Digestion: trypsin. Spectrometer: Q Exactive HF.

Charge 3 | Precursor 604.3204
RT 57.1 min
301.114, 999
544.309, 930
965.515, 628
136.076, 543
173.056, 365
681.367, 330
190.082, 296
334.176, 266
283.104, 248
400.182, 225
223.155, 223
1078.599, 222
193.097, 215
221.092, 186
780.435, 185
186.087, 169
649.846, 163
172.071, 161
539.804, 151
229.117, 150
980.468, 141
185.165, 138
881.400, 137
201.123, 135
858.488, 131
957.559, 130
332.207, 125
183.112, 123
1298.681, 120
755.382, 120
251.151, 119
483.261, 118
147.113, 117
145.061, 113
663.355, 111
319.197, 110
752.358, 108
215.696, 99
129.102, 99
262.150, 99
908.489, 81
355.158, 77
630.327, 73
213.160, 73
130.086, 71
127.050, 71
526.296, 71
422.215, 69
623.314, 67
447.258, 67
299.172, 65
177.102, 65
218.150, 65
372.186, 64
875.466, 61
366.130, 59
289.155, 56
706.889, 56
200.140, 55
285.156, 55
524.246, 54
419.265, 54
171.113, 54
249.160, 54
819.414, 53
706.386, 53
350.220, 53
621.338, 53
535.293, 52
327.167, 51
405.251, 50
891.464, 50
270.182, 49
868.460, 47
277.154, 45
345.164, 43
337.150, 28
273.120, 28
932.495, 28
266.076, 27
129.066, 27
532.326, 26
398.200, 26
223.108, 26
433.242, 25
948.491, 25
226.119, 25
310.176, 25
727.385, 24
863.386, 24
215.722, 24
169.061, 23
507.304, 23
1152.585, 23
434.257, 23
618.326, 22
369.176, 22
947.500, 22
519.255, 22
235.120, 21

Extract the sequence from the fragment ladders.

The neutral mass of the precursor (m/z 604.3204, 3+) is 1809.939 Da.

Beginning at water plus a proton (19.018), read the y ions from the C-terminus:
y1 147.113: +128.095 = K
y2 218.150: +71.037 = A
y3 319.197: +101.047 = T
y4 447.258: +128.061 = Q
y5 544.309: +97.051 = P
y6 681.367: +137.058 = H
y7 780.435: +99.068 = V
y8 908.489: +128.054 = Q
y9 965.515: +57.026 = G
y10 1078.599: +113.084 = L/I
y12 1298.681: +220.082 = a mass that would fit G + Y
End of the y ladder to MH+: 512.27 = a stretch that the mass alone does not identify

b ladder from the N-terminus, baseline proton = 1.007:
b2 173.056: +172.049 = a mass that would fit D + G
b3 301.114: +128.058 = Q
b4 400.182: +99.068 = V

The complement of y 1298.681 lies 113.09 from b 400.182: L/I

These singly charged ions give only part of the sequence: <172.049>QVL<220.082>LGQVHPQTAK. L is written for L/I.

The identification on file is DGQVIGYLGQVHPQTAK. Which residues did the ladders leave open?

172.049: DG, 172.048 by calculation
220.082: GY, 220.085 by calculation
Total: 1809.937 Da calculated, 1809.939 Da from the precursor.

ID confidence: confident
Assigned peaks: 147.113 y1; 218.150 y2; 319.197 y3; 447.258 y4; 544.309 y5; 681.367 y6; 780.435 y7; 908.489 y8; 965.515 y9; 483.261 y9++; 1078.599 y10; 539.804 y10++; 621.338 y11++; 1298.681 y12; 649.846 y12++; 706.386 y13++; 173.056 b2; 301.114 b3; 400.182 b4; 129.102 y1-H2O; 130.086 y1-NH3; 200.140 y2-H2O; 201.123 y2-NH3; 526.296 y5-H2O; 663.355 y6-H2O; 891.464 y8-NH3; 947.500 y9-H2O; 948.491 y9-NH3; 283.104 b3-H2O; 145.061 a2; 273.120 a3; 372.186 a4; 171.113 IG internal; 185.165 VI-CO internal; 186.087 GQ internal; 193.097 GY-CO internal; 213.160 VI internal; 221.092 GY internal; 226.119 PQ internal; 235.120 HP internal; 249.160 YL-CO internal; 270.182 VIG internal; 277.154 YL internal; 285.156 GQV internal; 299.172 LGQ internal; 327.167 PQT internal; 334.176 IGY internal; 398.200 PQTA internal; 422.215 GQVH internal; 433.242 VIGY internal; 136.076 Imm-Y; 706.889 y13++ 13C
Further peaks fit a co-eluting peptide: EVVEEVFDSR (2+), giving 229.117 b2; 262.150 y2; 524.246 y4; 623.314 y5; 752.358 y6; 881.400 y7; 980.468 y8